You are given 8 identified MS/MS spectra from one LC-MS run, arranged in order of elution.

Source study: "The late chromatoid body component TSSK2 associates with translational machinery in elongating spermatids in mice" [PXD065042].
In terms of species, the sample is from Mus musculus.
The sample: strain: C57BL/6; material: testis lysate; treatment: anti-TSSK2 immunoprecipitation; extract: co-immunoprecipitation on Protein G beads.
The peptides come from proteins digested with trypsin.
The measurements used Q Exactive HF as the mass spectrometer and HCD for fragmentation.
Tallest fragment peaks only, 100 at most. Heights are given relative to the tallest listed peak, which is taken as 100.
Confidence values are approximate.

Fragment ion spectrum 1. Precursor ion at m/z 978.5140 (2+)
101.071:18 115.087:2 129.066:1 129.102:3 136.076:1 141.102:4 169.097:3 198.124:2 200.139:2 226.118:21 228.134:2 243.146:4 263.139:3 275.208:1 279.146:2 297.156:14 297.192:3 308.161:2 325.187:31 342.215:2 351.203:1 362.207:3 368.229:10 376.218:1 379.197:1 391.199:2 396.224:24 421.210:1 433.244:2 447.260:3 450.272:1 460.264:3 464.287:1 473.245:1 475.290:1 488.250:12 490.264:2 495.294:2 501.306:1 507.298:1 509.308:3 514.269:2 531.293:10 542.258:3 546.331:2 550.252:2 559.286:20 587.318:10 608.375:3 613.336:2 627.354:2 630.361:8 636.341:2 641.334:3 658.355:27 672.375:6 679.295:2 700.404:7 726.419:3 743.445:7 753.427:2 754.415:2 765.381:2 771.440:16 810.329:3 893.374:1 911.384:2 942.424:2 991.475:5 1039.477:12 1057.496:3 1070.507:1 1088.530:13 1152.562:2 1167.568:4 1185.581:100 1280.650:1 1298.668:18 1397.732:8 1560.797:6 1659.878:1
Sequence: APQVYVLPPPEEEMTKK [high, 99%]
Monoisotopic mass: 1955.0074 Da; Error: +3.1 ppm; Share of listed intensity explained: 85%; Order not fixed by the main ion series: A1-P2, P10-E11, M14-T15
Ions assigned: 1185.58 y10; 325.19 internal PQV; 658.36 b6; 396.22 b4; 226.12 internal PQ; 559.29 b5; 1298.67 y11; 101.07 Q immonium; 771.44 b7; 297.16 b3; 1088.53 y9; 488.25 internal PQVY; 587.32 internal PQVYV; 368.23 a4; 531.29 a5; 630.36 a6; 1397.73 y12; 700.40 internal PQVYVL; 743.45 a7; 1560.80 y13; 991.48 y8; 1167.57 y10-18; 141.10 a2; 362.21 internal VYV; 169.10 b2; 263.14 internal VY; 542.26 b5-17; 129.10 y1-18; 641.33 b6-17; 279.15 b3-18; 636.34 y5; 490.26 y4-17; 550.25 internal PPPEE; 679.30 internal PPPEEE; 391.20 internal QVY; 765.38 y6; 228.13 internal QV; 200.14 internal QV-28; 198.12 internal PQ-28; 754.42 b7-17; 753.43 b7-18; 1659.88 y14; 507.30 y4; 275.21 y2; 1280.65 y11-18; 379.20 b4-17; 136.08 Y immonium; 475.29 internal VYVL; 421.21 internal PPPE

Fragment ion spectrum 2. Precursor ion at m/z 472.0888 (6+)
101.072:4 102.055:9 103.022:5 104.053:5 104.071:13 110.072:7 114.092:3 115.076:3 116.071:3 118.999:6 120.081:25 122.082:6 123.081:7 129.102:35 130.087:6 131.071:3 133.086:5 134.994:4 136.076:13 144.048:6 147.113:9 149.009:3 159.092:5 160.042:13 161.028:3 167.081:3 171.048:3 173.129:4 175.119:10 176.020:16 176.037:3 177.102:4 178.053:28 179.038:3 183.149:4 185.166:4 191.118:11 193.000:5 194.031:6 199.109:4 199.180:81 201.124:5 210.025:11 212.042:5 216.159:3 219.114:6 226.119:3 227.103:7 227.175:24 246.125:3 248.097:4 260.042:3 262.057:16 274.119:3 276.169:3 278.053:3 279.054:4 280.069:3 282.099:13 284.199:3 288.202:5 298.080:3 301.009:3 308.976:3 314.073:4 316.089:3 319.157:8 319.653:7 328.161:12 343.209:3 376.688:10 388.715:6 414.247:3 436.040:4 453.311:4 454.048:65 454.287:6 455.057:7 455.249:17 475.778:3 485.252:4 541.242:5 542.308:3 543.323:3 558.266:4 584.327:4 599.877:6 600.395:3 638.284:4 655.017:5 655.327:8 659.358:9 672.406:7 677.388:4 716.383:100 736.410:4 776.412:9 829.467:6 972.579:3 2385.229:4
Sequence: QSRGEPPLPEEDLSKLFKPHQAPAR [fairly high, 90%]
Monoisotopic mass: 2826.4777 Da; Error: +4.0 ppm; Share of listed intensity explained: 16%; Order not fixed by the main ion series: Q1-E5, P9-K18, P19-H20, P23-A24
Ions assigned: 120.08 F immonium; 328.16 b6^2; 376.69 b7^2; 175.12 y1; 102.06 E immonium; 776.41 y7; 655.33 b6; 319.16 b6-18^2; 319.65 b6-17^2; 110.07 H immonium; 388.72 y7^2; 541.24 b5-17; 655.02 y17^3; 638.28 b6-17; 101.07 a1; 558.27 b5; 343.21 y3; 414.25 y4; 542.31 y5

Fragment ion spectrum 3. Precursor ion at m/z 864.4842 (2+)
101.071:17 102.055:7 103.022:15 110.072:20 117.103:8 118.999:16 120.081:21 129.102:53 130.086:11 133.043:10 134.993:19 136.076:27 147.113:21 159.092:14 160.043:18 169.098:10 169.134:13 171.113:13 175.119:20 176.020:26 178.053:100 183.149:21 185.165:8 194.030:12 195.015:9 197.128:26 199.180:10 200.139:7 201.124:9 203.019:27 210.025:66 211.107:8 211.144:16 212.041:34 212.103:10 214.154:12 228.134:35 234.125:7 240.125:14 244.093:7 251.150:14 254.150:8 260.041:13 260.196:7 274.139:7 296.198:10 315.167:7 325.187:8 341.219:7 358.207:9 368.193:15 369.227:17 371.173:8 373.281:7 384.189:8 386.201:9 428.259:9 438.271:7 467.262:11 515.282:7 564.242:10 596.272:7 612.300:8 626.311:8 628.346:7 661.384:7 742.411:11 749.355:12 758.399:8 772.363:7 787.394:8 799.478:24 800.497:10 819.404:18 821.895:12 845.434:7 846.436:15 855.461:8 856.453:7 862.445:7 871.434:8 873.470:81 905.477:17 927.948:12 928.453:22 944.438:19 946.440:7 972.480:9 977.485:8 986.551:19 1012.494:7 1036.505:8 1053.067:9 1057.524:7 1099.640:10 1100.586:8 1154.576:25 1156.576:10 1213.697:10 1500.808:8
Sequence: VQSSLNLIPDNSSLLK [high, 99%]
Monoisotopic mass: 1726.9465 Da; Error: +4.2 ppm; Share of listed intensity explained: 25%; Order not fixed by the main ion series: V1-Q2, S4-L5, P9-D10, N11-S13
Ions assigned: 873.47 y8; 129.10 y1-18; 228.13 b2; 147.11 y1; 986.55 y9; 101.07 Q immonium; 130.09 y1-17; 742.41 b7; 1213.70 y11; 1099.64 y10; 211.11 b2-17; 384.19 b4-18; 1500.81 y14; 758.40 y7-18; 612.30 b6-17; 855.46 precursor-18^2; 200.14 a2; 515.28 b5; 661.38 y6; 856.45 y8-17; 260.20 y2; 373.28 y3; 315.17 b3

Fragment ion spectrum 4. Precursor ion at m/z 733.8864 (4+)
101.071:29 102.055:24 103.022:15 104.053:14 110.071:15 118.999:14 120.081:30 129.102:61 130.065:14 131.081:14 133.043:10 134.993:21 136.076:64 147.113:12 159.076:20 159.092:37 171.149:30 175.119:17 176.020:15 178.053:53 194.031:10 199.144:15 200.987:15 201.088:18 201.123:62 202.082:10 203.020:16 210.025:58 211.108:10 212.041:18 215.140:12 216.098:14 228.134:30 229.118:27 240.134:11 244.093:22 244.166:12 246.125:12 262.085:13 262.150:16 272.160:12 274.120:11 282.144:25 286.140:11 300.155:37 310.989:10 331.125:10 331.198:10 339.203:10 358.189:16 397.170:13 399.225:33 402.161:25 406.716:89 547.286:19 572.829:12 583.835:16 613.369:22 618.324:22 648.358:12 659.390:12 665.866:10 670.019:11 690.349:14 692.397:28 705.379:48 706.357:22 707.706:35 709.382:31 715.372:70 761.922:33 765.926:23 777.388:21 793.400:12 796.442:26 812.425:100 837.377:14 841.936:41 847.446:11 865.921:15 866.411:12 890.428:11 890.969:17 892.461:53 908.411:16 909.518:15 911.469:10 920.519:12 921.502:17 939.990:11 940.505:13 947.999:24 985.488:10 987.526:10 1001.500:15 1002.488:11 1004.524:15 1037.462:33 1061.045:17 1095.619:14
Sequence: [Acetyl]-ASVVVKTIWQSKEIHEAGDPPAGVESR [fairly high, 90%]
Monoisotopic mass: 2931.5090 Da; Error: +2.5 ppm; Share of listed intensity explained: 32%; Order not fixed by the main ion series: V5-D19, G23-E25
Ions assigned: 812.43 y8; 406.72 y8^2; 715.37 y7; 159.09 W immonium; 300.16 b3; 707.71 b19^3; 399.23 b4; 228.13 internal AGV; 101.07 Q immonium; 282.14 b3-18; 102.06 E immonium; 244.09 internal AGD; 618.32 y6; 547.29 y5; 201.09 b2; 175.12 y1; 1061.05 b19^2; 262.15 y2; 358.19 y7^2; 110.07 H immonium; 940.51 y26^3; 272.16 a3; 286.14 internal GVE; 911.47 y25^3

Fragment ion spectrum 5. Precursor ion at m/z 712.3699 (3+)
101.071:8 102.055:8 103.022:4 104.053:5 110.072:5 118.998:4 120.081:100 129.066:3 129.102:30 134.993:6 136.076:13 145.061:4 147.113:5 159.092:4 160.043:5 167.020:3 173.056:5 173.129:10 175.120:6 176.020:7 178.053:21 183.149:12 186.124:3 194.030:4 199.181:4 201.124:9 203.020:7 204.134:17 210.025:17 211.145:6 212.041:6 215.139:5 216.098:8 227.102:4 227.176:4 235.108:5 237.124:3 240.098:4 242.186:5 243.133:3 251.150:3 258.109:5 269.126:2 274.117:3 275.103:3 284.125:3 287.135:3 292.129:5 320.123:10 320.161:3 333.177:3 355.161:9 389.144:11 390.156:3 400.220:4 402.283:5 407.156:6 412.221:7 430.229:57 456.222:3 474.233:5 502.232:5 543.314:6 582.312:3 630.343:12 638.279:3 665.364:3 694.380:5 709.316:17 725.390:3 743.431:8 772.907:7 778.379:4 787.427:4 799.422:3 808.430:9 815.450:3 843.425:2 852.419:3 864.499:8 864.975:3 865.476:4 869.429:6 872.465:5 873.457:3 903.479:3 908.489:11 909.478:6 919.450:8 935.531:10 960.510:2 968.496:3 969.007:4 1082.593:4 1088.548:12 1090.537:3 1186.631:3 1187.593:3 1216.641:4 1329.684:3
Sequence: DGFSLASQLKSEELSLPEGK [high, 99%]
Monoisotopic mass: 2134.0794 Da; Error: +4.0 ppm; Share of listed intensity explained: 62%; Order not fixed by the main ion series: D1-G2, S7-Q8, S11-E12
Ions assigned: 120.08 F immonium; 430.23 y4; 129.10 y1-18; 204.13 y2; 183.15 internal LP-28; 630.34 y6; 1088.55 y10; 389.14 b4-18; 908.49 y17^2; 173.13 internal SL-28; 320.12 b3; 808.43 y15^2; 201.12 internal SL; 743.43 y7; 216.10 internal SQ; 101.07 Q immonium; 919.45 b9; 102.06 E immonium; 772.91 y14^2; 412.22 y4-18; 407.16 b4; 211.15 internal LP; 543.31 y5; 235.11 internal FS; 292.13 a3; 502.23 b5-18; 147.11 y1; 173.06 b2; 215.14 internal EL-28; 872.47 y8; 242.19 internal LK; 227.10 internal PE; 865.48 y16^2 M+1; 145.06 a2; 1216.64 y11; 400.22 internal LASQ; 284.13 internal PEG; 186.12 y2-18; 665.36 y12^2; 864.98 y16^2; 243.13 internal EL; 333.18 y3; 287.14 internal ASQ; 799.42 y15-18^2; 269.13 internal ASQ-18

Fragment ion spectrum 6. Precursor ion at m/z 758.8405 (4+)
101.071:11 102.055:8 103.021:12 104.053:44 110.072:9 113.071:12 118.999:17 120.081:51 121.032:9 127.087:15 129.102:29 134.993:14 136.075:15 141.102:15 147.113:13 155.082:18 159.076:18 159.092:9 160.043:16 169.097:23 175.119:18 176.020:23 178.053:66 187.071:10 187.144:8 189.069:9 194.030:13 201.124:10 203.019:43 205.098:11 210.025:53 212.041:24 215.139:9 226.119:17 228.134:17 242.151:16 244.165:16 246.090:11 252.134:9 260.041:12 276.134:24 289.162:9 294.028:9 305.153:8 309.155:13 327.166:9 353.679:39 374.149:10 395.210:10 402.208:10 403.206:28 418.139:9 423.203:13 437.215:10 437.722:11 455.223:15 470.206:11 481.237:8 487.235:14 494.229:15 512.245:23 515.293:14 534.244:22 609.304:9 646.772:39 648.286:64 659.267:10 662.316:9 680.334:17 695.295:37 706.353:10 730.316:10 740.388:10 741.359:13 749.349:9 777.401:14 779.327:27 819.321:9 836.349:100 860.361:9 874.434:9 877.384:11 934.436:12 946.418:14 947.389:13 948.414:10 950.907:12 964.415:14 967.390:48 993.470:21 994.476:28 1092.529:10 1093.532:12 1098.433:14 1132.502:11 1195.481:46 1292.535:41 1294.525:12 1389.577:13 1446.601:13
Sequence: GAINMGDAFSPAPAGTQGPPPMMGMNMNNR [high, 99%]
Monoisotopic mass: 3031.3231 Da; Error: +3.2 ppm; Share of listed intensity explained: 54%; Order not fixed by the main ion series: G1-I3, N4-M5, G6-A8, P11-A12, P13-Q17
Ions assigned: 836.35 y7; 648.29 y5; 120.08 F immonium; 967.39 y8; 1195.48 y10; 104.05 M immonium; 1292.54 y11; 646.77 y11^2; 695.30 y12^2; 403.21 y3; 779.33 y6; 169.10 internal PA; 512.25 internal PAGTQG; 534.24 y4; 155.08 internal GP; 175.12 y1; 159.08 internal GT; 228.13 internal IN; 226.12 internal PAG; 242.15 b3; 127.09 internal GP-28; 141.10 internal PA-28; 455.22 internal PAGTQ; 946.42 b10-18; 964.42 b10; 1098.43 y9; 487.24 b5; 1446.60 y13; 947.39 b10-17; 1389.58 y12; 423.20 internal PPPM; 950.91 y18^2; 470.21 b5-17; 246.09 internal NM; 1132.50 b12; 101.07 a2; 877.38 b9; 187.07 internal DA; 730.32 b8; 860.36 b9-17; 252.13 internal GPP; 418.14 internal NMGD; 189.07 internal MG; 819.32 y7-17; 327.17 internal PAGT; 289.16 y2

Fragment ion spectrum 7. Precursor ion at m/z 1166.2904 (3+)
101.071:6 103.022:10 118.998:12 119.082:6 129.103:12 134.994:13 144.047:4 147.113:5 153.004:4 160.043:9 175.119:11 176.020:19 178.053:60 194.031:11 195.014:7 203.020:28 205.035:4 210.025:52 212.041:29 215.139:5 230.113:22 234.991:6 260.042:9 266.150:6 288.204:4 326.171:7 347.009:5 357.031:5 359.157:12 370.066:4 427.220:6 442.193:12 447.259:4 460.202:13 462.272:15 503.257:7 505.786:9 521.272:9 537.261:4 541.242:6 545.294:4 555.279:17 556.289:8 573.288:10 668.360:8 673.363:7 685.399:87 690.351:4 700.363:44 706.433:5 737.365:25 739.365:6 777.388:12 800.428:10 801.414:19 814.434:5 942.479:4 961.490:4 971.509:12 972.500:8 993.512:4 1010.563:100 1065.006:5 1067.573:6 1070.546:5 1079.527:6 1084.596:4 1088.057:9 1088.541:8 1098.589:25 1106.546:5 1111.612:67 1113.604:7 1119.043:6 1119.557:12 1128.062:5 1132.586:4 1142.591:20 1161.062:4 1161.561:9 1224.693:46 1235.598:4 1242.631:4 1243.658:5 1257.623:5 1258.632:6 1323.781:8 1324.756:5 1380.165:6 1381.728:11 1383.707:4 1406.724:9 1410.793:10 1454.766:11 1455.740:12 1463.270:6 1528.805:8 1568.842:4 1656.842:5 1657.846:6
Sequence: TQETILQQRPSVFQGTNGTSVITPLDPTAQLR [high, 99%]
Monoisotopic mass: 3495.8322 Da; Error: +4.9 ppm; Share of listed intensity explained: 46%; Order not fixed by the main ion series: T1-Q2, L6-Q7, P10-V12, G15-N17, P24-L25, P27-Q30
Ions assigned: 1010.56 y9; 685.40 y6; 1111.61 y10; 1224.69 y11; 1098.59 b9; 230.11 b2; 1142.59 y22-18^2; 555.28 b5-18; 460.20 b4; 442.19 b4-18; 359.16 b3; 175.12 y1; 1381.73 b12; 1410.79 y13; 800.43 y7; 573.29 b5; 505.79 y9^2; 1406.72 b26^2; 1323.78 y12; 1528.81 b13; 668.36 b6-18; 326.17 internal PLD; 101.07 Q immonium; 1657.85 b14 M+1; 427.22 internal TPLD; 215.14 internal TI; 1128.06 b21-18^2; 1656.84 b14; 814.43 b7; 1568.84 y15; 288.20 y2; 942.48 b8; 993.51 b18^2; 545.29 a5

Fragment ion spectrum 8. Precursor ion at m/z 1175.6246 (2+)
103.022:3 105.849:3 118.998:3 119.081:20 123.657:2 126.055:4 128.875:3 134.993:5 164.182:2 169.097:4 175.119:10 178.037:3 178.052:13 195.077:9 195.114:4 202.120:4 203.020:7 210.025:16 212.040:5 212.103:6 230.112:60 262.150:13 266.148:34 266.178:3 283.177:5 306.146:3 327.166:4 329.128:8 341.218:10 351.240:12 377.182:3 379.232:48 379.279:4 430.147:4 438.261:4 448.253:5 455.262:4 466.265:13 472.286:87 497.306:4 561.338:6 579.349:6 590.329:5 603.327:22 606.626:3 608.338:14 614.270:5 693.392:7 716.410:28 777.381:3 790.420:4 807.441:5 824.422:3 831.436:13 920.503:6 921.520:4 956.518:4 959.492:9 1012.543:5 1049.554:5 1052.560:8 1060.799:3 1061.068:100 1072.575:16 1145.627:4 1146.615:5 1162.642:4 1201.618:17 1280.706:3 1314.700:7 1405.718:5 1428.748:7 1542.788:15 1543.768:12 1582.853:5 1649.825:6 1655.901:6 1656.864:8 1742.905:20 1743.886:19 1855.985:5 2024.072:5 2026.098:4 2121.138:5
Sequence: TQPPAISLNNLELQDLMPISR [high, 99%]
Monoisotopic mass: 2349.2362 Da; Error: -0.7 ppm; Share of listed intensity explained: 67%; Order not fixed by the main ion series: T1-Q2, P4-A5, S7-L8, P18-I19
Ions assigned: 1061.07 y19^2; 472.29 y4; 230.11 b2; 379.23 internal PPAI; 266.15 internal PPA; 716.41 y6; 603.33 y5; 1742.91 y15; 1201.62 y10; 1072.58 y9; 1542.79 y13; 608.34 b6; 262.15 y2; 466.27 internal PPAIS; 831.44 y7; 175.12 y1; 959.49 y8; 1052.56 y19-17^2; 1314.70 y11; 1428.75 y12; 579.35 internal PPAISL; 212.10 b2-18; 2024.07 y18; 590.33 b6-18; 1855.99 y16; 1012.54 y18^2; 2121.14 y19; 169.10 internal PA; 195.11 internal PP; 327.17 b3; 202.12 a2; 455.26 y4-17